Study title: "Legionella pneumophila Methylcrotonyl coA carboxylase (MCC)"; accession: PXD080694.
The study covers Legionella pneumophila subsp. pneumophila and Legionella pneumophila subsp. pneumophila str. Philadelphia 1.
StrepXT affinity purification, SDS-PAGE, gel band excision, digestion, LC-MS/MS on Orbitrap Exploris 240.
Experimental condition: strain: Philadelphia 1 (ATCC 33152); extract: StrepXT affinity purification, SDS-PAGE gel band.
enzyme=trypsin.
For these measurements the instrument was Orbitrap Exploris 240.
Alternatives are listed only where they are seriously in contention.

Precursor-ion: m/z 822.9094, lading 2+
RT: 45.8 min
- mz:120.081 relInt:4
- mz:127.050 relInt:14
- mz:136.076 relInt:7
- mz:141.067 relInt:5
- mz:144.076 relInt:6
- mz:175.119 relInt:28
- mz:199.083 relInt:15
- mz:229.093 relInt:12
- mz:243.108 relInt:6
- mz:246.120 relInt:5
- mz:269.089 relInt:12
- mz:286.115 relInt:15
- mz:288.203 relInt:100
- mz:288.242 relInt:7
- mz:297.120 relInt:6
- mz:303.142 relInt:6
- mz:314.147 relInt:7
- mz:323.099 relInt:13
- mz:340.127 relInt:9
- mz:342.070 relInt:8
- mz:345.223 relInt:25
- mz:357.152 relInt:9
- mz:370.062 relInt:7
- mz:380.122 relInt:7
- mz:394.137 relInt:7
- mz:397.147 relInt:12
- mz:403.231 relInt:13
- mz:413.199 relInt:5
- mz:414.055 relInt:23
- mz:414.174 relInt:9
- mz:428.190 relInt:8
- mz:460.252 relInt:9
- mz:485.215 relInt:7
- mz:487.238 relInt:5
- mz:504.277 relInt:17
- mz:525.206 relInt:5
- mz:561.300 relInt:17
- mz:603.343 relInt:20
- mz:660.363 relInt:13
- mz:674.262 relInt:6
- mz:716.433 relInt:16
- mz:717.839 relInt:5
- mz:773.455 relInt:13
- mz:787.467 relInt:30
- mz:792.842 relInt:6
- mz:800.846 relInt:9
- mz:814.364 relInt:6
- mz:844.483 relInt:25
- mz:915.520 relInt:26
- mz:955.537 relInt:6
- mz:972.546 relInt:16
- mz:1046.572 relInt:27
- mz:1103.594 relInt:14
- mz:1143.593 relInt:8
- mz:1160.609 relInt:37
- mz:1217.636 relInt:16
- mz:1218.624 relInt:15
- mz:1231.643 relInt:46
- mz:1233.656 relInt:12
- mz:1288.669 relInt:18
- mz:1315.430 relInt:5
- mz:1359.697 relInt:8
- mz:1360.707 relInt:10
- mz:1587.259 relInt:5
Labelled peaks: a1+ at 144.08; y1+ at 175.12; internal NQ at 243.11; b2-NH3+ at 269.09; b2+ at 286.12; y2+ at 288.20; internal NQA at 314.15; b3-NH3+ at 397.15; y3+ at 403.23; b3+ at 414.17; internal NQAN at 428.19; b4+ at 485.22; y4+ at 504.28; y5+ at 603.34; y6+ at 716.43; y7+ at 787.47; y8+ at 915.52; y9+ at 1046.57; y10-NH3+ at 1143.59; y10+ at 1160.61; y11+ at 1231.64; y12+ at 1359.70; y12+ M+1 at 1360.71
Leading candidate: (cam)-NNQANMQALVTDLR
Confidence: 70%
Observed mass: 1643.804 Da